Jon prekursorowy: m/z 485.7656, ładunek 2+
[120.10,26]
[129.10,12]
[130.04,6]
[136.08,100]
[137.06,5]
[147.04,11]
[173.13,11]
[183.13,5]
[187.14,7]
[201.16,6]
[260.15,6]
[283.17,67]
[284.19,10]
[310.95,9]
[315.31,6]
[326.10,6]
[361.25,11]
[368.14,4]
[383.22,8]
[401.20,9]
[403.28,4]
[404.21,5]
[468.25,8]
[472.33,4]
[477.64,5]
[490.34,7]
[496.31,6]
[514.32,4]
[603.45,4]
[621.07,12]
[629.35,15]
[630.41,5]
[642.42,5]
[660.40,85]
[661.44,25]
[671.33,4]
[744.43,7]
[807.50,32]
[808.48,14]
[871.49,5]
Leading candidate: YFGLETLK [0.99]
Mods: none | Matched intensity: 57% | Bond coverage: 7 of 7 | Species: Ruminiclostridium cellulolyticum | Neutral mass: 969.517 Da | Order not shown by the fragments: none
Annotated peaks: {"660.40": "y6", "283.17": "a2", "807.50": "y7", "120.10": "imm F", "661.44": "y6 iso1", "808.48": "y7 iso1", "129.10": "y1-H2O", "361.25": "y3", "147.04": "y1", "310.95": "b2", "490.34": "y4", "260.15": "y2", "404.21": "y7 2+", "642.42": "y6-H2O", "603.45": "y5", "472.33": "y4-H2O", "368.14": "b3"}

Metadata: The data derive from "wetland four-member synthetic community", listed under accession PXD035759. Sample details: organism: Ruminiclostridium cellulolyticum + Desulfovibrio vulgaris + Methanospirillum hungatei + Methanosaeta concilii; strain: H10 + Hildenborough + JF-1 + GP6; material: cells (quad-culture cell pellet); medium: modified VM medium with 10 g/L cellulose. Digestion protease: trypsin. Peptides were fragmented with HCD and the spectra were recorded on LTQ Orbitrap Elite. Fragments were measured at unit resolution, so match them within 0.5 m/z.